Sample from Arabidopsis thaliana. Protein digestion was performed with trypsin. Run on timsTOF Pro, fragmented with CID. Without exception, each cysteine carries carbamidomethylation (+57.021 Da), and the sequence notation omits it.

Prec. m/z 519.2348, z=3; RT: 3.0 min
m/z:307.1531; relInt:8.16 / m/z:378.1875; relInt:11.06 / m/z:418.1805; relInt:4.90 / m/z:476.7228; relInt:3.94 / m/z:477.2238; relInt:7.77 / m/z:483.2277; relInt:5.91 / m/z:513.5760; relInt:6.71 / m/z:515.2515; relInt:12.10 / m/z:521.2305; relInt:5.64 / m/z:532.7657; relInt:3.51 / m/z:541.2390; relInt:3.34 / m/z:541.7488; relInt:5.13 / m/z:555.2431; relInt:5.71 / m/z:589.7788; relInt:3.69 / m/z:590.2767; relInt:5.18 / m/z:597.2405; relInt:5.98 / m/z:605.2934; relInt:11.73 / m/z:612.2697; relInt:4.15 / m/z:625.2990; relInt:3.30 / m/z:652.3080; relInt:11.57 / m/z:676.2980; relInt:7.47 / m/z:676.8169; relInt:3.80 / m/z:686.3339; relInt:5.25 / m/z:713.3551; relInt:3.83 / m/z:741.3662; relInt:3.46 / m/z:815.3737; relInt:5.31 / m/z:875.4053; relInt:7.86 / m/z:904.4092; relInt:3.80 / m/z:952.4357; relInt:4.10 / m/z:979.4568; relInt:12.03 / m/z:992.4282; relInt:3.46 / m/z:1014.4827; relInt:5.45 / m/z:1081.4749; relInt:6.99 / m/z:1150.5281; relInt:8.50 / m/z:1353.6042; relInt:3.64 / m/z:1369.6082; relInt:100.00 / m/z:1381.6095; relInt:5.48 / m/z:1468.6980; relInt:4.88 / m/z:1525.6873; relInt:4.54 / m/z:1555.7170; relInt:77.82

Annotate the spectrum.
307.15 is y2, 378.19 is y3, 418.18 is internal CKE, 476.72 is y7++, 513.58 is precursor-NH3+++, 515.25 is y4, 521.23 is b8++, 541.24 is y8++, 555.24 is internal CKEH, 589.78 is b9++, 590.28 is b9++ 13C, 605.29 is y9++, 625.30 is b10++, 652.31 is y5, 676.30 is y10-H2O++, 815.37 is y6, 904.41 is b7, 952.44 is y7, 1081.47 is y8, 1369.61 is y10, 1468.70 is y11, 1555.72 is precursor

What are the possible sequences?
SVCKEHYHHACK, probability 99%

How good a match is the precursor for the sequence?
A theoretical m/z of 519.2346 puts the error at +0.4 ppm.

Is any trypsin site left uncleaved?
Total missed: 1 (after K4).

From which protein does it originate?
Defensin-like protein 204 (At3g05727, Q56XB0), residues 50 to 61 (other genes whose proteins hold it: 1).